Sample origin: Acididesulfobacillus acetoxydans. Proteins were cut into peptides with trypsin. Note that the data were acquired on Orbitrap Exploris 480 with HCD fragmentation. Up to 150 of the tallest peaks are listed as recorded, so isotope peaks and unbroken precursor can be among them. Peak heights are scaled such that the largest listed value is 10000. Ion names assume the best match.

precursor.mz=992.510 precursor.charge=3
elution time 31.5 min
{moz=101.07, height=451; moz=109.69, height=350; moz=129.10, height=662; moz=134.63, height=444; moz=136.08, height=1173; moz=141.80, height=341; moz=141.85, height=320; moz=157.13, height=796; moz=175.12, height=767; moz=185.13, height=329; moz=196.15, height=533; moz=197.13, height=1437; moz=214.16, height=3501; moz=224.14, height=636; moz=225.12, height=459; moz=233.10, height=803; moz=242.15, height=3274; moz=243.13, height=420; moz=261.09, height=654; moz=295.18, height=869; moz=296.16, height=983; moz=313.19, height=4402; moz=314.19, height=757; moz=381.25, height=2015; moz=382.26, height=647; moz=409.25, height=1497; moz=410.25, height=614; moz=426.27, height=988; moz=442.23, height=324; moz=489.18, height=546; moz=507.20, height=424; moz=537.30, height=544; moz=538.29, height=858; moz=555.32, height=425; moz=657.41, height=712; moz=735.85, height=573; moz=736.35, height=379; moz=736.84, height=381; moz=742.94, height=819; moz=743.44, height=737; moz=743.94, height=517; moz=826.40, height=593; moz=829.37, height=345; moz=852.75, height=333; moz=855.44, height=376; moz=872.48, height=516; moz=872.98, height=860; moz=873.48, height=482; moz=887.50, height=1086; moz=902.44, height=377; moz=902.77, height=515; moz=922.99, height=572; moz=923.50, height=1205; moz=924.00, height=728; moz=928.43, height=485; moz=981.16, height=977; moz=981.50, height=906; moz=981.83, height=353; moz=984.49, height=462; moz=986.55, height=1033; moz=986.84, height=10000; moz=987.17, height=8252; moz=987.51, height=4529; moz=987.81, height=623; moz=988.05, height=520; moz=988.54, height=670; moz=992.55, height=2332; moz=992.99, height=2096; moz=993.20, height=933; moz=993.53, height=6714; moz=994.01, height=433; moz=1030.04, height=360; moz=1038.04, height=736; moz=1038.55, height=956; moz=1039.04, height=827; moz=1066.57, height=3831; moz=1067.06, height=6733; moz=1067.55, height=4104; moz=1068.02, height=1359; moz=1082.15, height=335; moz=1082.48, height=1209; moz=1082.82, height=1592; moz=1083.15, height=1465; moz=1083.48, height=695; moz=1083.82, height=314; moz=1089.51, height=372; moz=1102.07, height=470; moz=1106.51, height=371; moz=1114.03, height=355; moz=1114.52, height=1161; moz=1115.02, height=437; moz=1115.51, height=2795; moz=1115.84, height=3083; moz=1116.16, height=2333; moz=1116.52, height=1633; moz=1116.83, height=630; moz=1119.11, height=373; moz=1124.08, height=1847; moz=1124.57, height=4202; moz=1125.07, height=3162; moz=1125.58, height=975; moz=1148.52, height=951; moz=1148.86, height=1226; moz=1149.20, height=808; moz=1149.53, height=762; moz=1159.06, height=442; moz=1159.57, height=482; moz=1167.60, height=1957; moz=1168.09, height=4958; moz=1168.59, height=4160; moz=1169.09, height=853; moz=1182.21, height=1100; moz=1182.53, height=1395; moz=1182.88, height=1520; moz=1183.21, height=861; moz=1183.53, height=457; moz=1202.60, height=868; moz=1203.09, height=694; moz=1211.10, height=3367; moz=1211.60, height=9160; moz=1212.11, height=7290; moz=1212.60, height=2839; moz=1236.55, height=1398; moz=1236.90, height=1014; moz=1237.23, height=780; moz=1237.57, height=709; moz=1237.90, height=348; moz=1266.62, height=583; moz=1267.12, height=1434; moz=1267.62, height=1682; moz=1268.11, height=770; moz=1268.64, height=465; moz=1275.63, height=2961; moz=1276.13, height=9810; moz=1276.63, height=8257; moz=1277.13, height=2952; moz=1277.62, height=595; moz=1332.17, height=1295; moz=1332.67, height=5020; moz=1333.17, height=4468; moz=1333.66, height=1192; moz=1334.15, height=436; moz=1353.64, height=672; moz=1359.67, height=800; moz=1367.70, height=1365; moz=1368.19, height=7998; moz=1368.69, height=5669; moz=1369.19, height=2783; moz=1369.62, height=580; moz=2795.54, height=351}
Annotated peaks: 175.12 = y1+ +R, 657.41 = y5+, 887.50 = y7+ +TE, 986.55 = y8+ +V, 742.94 = y12++, 872.48 = y15++ +GSD, 922.99 = y16++ +T, 1038.04 = y18++ +TE, 1066.57 = y19++ +G, 1124.08 = y20++ +N(+0.98), 1167.60 = y21++ +S, 1211.10 = y22++ +S, 1275.63 = y23++ +E, 1332.17 = y24++ +I, 1367.70 = y25++ +A, 242.15 = b2+ +QL, 313.19 = b3+ +A, 426.27 = b4+ +I, 555.32 = b5+ +E, 1159.06 = y21-NH3++, 1202.60 = y22-NH3++, 1266.62 = y23-H2O++, 1267.12 = y23-NH3++, 224.14 = b2-H2O+, 225.12 = b2-NH3+, 295.18 = b3-H2O+, 296.16 = b3-NH3+, 409.25 = b4-NH3+, 537.30 = b5-H2O+, 538.29 = b5-NH3+, 826.40 = b8-H2O+, 101.07 = a1+, 214.16 = a2+, 986.84 = precursor-NH3+++, 314.19 = b3+ isotope, 410.25 = b4-NH3+ isotope, 743.44 = y12++ isotope, 743.94 = y12++ 2nd isotope, 872.98 = y15++ isotope, 873.48 = y15++ 2nd isotope, 987.17 = precursor-NH3+++ isotope, 987.51 = precursor-NH3+++ 2nd isotope, 1038.55 = y18++ isotope, 1039.04 = y18++ 2nd isotope, 1159.57 = y21-NH3++ isotope, 1203.09 = y22-NH3++ isotope, 1211.60 = y22++ isotope, 1212.11 = y22++ 2nd isotope, 1212.60 = y22++ 3rd isotope, 1267.62 = y23-NH3++ isotope
Match: QLAIESSN(+0.98)GTETGSDRTQIVTELQQLR, probability 95%
Chemical formula: C122H207N37O49; Calculated monoisotopic mass: 2974.4843 Da; Matched intensity: 39%; Bonds covered: 15 of 26; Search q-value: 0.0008; From protein: Flagellin (DEACI_2053, A0A8S0Y4S5); Protein positions: 94-120; Taxon: Acididesulfobacillus acetoxydans; Observed mass: 2974.508 Da